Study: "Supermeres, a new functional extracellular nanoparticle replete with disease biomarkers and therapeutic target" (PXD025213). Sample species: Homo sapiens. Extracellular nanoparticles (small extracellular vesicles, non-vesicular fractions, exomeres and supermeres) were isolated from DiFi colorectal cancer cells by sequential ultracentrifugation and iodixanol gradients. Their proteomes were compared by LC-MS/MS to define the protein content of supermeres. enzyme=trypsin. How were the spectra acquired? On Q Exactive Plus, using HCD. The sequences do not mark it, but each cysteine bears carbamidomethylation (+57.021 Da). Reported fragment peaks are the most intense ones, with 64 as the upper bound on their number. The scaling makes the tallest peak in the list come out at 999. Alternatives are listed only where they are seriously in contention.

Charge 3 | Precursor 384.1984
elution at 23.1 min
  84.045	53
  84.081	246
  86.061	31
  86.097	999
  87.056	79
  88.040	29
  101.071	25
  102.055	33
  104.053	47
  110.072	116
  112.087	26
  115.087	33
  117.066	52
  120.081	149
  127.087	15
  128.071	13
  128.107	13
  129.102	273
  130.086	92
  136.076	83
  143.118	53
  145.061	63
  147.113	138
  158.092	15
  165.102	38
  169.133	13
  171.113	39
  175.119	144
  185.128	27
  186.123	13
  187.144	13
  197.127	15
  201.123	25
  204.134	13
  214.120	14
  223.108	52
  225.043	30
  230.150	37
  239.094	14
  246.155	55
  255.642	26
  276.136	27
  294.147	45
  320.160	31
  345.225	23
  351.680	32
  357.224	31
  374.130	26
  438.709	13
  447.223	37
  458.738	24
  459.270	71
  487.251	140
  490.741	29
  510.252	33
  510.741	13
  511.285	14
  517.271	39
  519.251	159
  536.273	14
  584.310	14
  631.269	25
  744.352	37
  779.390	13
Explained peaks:
imm(E-H2O) 84.045
imm(K-NH3) 84.081
imm(L/I) 86.097
imm(N) 87.056
imm(D) 88.040
imm(E) 102.055
imm(M) 104.053
int GS-CO 117.066
y1-H2O 129.102
y1-NH3 130.086
a2 143.118
int GS 145.061
y1 147.113
b2 171.113
a3 230.150
y2-H2O 276.136
y2 294.147
int GSND 374.130
y7-NH3^2 438.709
y7^2 447.223
y8-CH4SO^2 458.738
y9-CH4SO^2 487.251
y8^2 490.741
y9-H2O^2 510.252
y9-NH3^2 510.741
y9^2 519.251
y4 536.273
b7 744.352
y6 779.390
Best match: LGSNDKEIM(ox)K
Chance of being right: 99%
Other candidates: -
Formula: C47H83N13O18S | Precursor mass error: +2.9 ppm | Cleavages seen: 8 of 9 | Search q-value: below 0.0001 | Source protein: Tubulointerstitial nephritis antigen-like (TINAGL1, Q9GZM7) | Organism: Homo sapiens